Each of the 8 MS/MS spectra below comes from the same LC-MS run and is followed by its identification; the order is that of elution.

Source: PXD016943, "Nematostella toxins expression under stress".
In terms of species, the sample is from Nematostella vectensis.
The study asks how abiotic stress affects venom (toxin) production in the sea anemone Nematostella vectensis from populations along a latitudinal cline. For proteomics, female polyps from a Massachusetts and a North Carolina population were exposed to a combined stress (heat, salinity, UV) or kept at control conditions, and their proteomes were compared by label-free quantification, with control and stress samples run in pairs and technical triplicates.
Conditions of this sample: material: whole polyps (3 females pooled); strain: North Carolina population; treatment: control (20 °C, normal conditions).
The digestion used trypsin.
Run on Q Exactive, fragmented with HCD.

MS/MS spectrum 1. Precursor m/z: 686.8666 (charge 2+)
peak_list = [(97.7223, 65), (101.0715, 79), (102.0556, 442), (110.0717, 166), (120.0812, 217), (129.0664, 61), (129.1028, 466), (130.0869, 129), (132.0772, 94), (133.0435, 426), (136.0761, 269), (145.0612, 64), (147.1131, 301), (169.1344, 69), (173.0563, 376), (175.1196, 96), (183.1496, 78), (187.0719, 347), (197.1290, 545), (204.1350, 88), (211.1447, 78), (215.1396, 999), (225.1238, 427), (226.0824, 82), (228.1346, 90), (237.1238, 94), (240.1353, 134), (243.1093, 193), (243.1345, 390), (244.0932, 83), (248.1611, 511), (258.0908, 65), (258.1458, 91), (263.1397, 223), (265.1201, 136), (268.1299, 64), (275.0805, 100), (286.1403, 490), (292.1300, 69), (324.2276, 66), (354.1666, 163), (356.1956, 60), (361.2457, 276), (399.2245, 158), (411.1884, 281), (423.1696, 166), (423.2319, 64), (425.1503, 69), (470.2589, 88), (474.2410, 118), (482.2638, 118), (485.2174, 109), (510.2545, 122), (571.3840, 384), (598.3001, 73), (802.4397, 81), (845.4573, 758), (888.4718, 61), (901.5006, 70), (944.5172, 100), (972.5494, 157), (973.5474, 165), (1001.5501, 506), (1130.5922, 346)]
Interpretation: ELEGVC[Carbamidomethyl]NPIITK (almost certain)
Observed mass: 1371.719 Da
Fragment assignments:
102.0556  a1
129.1028  y1-18
130.0869  y1-17
133.0435  imm. C(cam)
147.1131  y1
183.1496  internal-PI-28
187.0719  internal-EG
211.1447  internal-PI
215.1396  a2
225.1238  b2-18
243.1345  b2
248.1611  y2
268.1299  internal-EGV-18
275.0805  internal-C[Carbamidomethyl]N
286.1403  internal-EGV
324.2276  internal-PII
354.1666  b3-18
361.2457  y3
399.2245  internal-LEGV
411.1884  b4-18
423.2319  y7^2+
485.2174  internal-C[Carbamidomethyl]NPI
510.2545  b5-18
571.3840  y5
845.4573  y7
944.5172  y8
1001.5501  y9
1130.5922  y10

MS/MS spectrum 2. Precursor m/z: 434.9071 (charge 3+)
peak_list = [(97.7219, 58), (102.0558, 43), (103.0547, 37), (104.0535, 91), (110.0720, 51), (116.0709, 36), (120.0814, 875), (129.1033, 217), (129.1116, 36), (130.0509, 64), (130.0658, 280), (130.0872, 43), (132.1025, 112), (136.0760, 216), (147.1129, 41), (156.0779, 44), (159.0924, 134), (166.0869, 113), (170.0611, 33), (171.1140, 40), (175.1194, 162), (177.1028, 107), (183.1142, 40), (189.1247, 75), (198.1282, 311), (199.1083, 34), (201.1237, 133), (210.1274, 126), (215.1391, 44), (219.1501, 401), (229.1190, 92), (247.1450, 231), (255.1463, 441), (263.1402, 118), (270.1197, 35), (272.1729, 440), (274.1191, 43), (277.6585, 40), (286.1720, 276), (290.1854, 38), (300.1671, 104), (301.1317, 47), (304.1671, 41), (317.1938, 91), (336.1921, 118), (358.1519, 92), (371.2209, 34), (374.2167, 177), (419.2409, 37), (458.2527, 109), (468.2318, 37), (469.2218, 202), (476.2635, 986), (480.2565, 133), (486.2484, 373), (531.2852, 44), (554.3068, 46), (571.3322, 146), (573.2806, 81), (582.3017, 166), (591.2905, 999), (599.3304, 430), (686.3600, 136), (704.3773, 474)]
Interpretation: KGNWLLDGFPR (almost certain)
Observed mass: 1301.699 Da
Fragment assignments:
120.0814  imm. F
159.0924  imm. W
175.1194  y1
201.1237  internal-LD-28
210.1274  y3^2+
229.1190  internal-LD
255.1463  y2-17
272.1729  y2
300.1671  b3
301.1317  internal-NW
358.1519  internal-GNW
419.2409  y3
458.2527  y4-18
468.2318  b4-18
469.2218  b4-17
476.2635  y4
486.2484  b4
573.2806  y5-18
582.3017  b5-17
591.2905  y5
599.3304  b5
686.3600  y6-18
704.3773  y6

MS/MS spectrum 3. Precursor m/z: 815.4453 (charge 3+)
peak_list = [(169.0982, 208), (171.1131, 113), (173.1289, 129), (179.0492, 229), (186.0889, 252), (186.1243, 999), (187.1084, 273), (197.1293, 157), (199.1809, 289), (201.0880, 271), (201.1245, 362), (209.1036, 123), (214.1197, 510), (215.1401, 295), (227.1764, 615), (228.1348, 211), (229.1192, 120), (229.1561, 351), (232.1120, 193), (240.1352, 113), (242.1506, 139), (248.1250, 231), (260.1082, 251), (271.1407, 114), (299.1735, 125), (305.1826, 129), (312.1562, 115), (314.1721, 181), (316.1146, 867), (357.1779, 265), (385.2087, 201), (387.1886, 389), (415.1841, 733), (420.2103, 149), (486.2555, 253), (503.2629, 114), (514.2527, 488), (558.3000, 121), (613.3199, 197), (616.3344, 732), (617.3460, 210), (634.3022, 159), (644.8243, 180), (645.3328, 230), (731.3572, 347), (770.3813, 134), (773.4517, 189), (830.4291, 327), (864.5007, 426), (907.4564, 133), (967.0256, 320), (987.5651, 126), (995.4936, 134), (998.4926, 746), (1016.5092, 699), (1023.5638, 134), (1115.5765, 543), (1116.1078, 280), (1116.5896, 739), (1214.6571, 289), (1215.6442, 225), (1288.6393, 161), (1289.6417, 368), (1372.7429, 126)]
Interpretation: NVGQITGLTGC[Carbamidomethyl]DKLTISPSLLEK (highly likely)
Observed mass: 2443.314 Da
Fragment assignments:
186.1243  a2
214.1197  b2
271.1407  b3
773.4517  y7
967.0256  y18^2+
987.5651  y9
1023.5638  y19^2+
1116.1078  y21^2+

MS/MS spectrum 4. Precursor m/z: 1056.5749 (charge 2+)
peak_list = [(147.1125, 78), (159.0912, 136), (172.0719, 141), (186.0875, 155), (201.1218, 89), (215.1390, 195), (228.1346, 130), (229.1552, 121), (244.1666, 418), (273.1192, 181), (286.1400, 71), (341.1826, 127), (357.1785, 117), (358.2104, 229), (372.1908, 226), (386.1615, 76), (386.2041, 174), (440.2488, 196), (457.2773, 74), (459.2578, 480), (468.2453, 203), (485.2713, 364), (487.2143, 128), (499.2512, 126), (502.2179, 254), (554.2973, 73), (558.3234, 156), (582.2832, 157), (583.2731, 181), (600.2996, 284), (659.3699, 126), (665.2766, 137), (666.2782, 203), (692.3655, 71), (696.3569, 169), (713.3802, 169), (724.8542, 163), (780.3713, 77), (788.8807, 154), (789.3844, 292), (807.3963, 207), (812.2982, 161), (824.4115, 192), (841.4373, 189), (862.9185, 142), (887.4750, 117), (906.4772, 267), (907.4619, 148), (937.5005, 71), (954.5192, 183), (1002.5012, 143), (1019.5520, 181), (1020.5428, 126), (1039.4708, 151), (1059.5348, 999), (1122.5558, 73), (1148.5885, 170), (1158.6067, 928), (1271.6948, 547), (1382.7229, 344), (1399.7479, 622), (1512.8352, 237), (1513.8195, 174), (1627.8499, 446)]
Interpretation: LTGNVDIQIVGDDLTVTNPK (almost certain)
Observed mass: 2111.135 Da
Fragment assignments:
147.1125  y1
172.0719  internal-GN
201.1218  internal-TV
215.1390  b2
244.1666  y2
273.1192  internal-TGN
341.1826  y3-17
357.1785  internal-DIQ
358.2104  y3
372.1908  internal-TGNV
386.2041  b4
457.2773  a5
459.2578  y4
468.2453  b5-17
485.2713  b5
558.3234  y5
582.2832  b6-18
583.2731  b6-17
600.2996  b6
659.3699  y6
696.3569  b7-17
713.3802  b7
824.4115  b8-17
841.4373  b8
887.4750  y8
937.5005  b9-17
954.5192  b9
1002.5012  y9
1059.5348  y10
1158.6067  y11
1271.6948  y12
1382.7229  y13-17
1399.7479  y13
1512.8352  y14
1627.8499  y15

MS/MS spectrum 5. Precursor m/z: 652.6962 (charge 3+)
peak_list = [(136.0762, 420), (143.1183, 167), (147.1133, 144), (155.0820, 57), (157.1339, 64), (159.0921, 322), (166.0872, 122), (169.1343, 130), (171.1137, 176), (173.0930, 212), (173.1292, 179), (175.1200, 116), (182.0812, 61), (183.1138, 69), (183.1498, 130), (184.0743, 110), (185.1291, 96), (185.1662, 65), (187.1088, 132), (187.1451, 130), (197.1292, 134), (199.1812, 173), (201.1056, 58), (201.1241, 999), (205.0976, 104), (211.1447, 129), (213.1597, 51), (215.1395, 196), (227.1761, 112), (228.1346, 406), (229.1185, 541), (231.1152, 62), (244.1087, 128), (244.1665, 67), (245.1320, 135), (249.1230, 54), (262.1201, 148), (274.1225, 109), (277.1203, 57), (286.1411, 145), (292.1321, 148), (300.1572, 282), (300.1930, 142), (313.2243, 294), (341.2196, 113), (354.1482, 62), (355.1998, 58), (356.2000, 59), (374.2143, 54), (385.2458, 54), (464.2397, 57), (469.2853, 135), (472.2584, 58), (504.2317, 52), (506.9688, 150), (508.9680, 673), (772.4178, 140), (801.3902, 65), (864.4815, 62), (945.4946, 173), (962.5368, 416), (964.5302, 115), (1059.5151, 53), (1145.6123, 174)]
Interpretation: DIALGDLITVGQC[Carbamidomethyl]RPLSK (highly likely)
Observed mass: 1955.067 Da
Fragment assignments:
147.1133  y1
201.1241  a2
229.1185  b2
286.1411  internal-LGD
300.1572  b3
772.4178  y14^2+
864.4815  y16^2+
945.4946  y8
1145.6123  y10

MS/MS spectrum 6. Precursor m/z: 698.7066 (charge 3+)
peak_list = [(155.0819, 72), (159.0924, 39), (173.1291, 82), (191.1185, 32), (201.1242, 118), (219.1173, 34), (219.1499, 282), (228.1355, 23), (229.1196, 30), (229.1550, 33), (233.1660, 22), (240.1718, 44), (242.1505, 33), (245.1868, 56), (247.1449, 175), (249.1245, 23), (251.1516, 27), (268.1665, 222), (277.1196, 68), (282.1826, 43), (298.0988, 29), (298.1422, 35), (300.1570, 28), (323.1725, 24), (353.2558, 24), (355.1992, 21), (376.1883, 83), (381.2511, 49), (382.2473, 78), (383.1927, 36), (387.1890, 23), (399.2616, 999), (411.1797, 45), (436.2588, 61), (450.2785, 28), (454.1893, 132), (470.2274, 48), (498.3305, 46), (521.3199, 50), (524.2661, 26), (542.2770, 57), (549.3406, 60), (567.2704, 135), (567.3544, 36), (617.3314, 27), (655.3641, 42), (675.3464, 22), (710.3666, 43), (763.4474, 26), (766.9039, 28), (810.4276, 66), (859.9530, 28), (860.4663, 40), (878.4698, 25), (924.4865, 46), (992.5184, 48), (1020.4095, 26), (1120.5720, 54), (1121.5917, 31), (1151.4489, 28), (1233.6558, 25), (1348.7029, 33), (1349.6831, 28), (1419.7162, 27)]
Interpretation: VFEVSLADLQNDEIAFRK (almost certain)
Observed mass: 2093.098 Da
Fragment assignments:
219.1499  a2
247.1449  b2
300.1570  internal-LAD
376.1883  b3
387.1890  internal-SLAD
450.2785  y3
521.3199  y4
617.3314  y10^2+
710.3666  y12^2+
763.4474  y6
766.9039  y13^2+
810.4276  y14^2+
859.9530  y15^2+
860.4663  y7-18
878.4698  y7
924.4865  y16^2+
992.5184  y8
1120.5720  y9
1233.6558  y10
1348.7029  y11
1419.7162  y12

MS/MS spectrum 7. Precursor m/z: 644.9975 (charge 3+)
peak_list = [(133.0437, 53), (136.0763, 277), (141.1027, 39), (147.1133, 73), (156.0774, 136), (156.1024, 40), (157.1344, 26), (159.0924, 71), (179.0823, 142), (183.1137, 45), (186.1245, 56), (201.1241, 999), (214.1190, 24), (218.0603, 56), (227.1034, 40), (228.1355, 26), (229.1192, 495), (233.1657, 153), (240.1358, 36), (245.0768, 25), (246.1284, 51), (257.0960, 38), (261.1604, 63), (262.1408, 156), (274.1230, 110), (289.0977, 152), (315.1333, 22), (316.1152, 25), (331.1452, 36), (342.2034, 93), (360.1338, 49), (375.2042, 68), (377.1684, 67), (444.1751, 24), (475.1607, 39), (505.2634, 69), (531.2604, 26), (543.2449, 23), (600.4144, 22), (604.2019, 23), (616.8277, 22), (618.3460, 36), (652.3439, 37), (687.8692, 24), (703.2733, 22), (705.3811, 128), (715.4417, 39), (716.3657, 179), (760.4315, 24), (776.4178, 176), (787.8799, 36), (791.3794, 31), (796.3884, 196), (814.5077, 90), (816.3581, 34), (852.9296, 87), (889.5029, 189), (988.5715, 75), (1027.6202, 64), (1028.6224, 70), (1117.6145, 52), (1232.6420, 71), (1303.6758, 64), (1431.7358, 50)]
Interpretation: DILC[Carbamidomethyl]GAADEVLASLKDDK (almost certain)
Observed mass: 1931.971 Da
Fragment assignments:
133.0437  imm. C(cam)
147.1133  y1
201.1241  a2
218.0603  internal-C[Carbamidomethyl]G
229.1192  b2
245.0768  internal-DE
246.1284  internal-LC[Carbamidomethyl]-28
262.1408  y2
274.1230  internal-LC[Carbamidomethyl]
289.0977  internal-C[Carbamidomethyl]GA
315.1333  internal-GAAD
316.1152  internal-ADE
331.1452  internal-LC[Carbamidomethyl]G
342.2034  b3
360.1338  internal-C[Carbamidomethyl]GAA
377.1684  y3
505.2634  y4
531.2604  y15^3+
616.8277  y11^2+
618.3460  y5
652.3439  y12^2+
705.3811  y6
716.3657  y14^2+
776.4178  y7
787.8799  y15-17^2+
796.3884  y15^2+
816.3581  b8
852.9296  y16^2+
889.5029  y8
988.5715  y9
1117.6145  y10
1232.6420  y11
1303.6758  y12
1431.7358  y14

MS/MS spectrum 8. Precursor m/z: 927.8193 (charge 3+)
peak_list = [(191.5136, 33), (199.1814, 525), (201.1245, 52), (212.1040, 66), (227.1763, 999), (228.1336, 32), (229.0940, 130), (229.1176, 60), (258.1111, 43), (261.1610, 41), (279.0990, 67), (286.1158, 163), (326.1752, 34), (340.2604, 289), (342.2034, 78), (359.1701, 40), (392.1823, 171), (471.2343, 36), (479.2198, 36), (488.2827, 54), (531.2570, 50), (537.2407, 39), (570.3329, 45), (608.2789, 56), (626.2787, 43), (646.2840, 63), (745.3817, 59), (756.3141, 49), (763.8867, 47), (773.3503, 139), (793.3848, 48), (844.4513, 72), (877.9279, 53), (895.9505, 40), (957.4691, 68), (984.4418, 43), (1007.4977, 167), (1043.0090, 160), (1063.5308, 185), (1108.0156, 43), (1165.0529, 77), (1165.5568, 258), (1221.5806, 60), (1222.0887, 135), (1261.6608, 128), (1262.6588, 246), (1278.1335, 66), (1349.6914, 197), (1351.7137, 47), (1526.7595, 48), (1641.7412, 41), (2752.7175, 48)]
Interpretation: ILLLDEATSALDSESEHLVQEALER (highly likely)
Observed mass: 2780.436 Da
Fragment assignments:
199.1814  a2
201.1245  internal-LD-28
227.1763  b2
228.1336  internal-VQ
229.1176  internal-LD
258.1111  internal-QE
340.2604  b3
342.2034  internal-LLD
488.2827  y4
745.3817  y6
763.8867  y13^2+
844.4513  y7
877.9279  y15^2+
1007.4977  y18^2+
1043.0090  y19^2+
1165.0529  y21^2+
1221.5806  y22^2+
1222.0887  y22^2+ isotope
1278.1335  y23^2+
1526.7595  y13
1641.7412  y14